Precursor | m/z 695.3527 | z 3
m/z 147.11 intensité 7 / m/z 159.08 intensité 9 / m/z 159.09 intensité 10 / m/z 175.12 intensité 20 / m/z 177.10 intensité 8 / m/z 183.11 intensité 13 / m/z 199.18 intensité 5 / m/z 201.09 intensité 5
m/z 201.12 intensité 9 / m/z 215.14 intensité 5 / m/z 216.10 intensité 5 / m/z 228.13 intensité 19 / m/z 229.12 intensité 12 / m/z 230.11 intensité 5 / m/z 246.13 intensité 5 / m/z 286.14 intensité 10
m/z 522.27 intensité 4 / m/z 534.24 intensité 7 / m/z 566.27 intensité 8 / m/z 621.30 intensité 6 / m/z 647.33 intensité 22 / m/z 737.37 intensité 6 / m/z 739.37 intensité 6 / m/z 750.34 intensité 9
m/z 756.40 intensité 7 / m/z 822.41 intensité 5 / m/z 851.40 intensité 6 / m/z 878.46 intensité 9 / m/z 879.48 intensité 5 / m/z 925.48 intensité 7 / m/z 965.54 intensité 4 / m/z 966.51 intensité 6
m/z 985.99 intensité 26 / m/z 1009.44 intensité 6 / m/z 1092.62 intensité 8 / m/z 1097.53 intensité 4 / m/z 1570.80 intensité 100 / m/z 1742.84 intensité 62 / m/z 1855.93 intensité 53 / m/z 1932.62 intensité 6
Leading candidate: IDID[Carbamidomethyl]PARLEEEVIQAC[Carbamidomethyl]R (0.60); else ID[Carbamidomethyl]IDPARLEEEVIQAC[Carbamidomethyl]R (0.20)
The fragments leave the site open.
Peak identities under the best match: {"1570.80": "y13", "1742.84": "y14", "1855.93": "y15", "985.99": "y16(2+)", "647.33": "y5", "175.12": "y1", "229.12": "b2", "286.14": "internal ID[Carbamidomethyl]", "201.12": "a2", "534.24": "y4", "737.37": "y12(2+)"}

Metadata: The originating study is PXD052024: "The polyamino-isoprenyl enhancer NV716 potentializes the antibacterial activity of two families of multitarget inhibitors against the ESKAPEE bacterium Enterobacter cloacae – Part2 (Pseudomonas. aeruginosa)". The biological source of the sample is Pseudomonas aeruginosa BWHPSA046. Recorded for this sample: strain: PAO1; material: total cell lysate; extract: streptavidin enrichment of desthiobiotin-clicked proteins. Enzymatic digestion was performed using trypsin. Tandem mass spectra were obtained on Q Exactive Plus. Peaks come from MaxQuant's processed lists, in which most multiply charged fragments are given as 1+.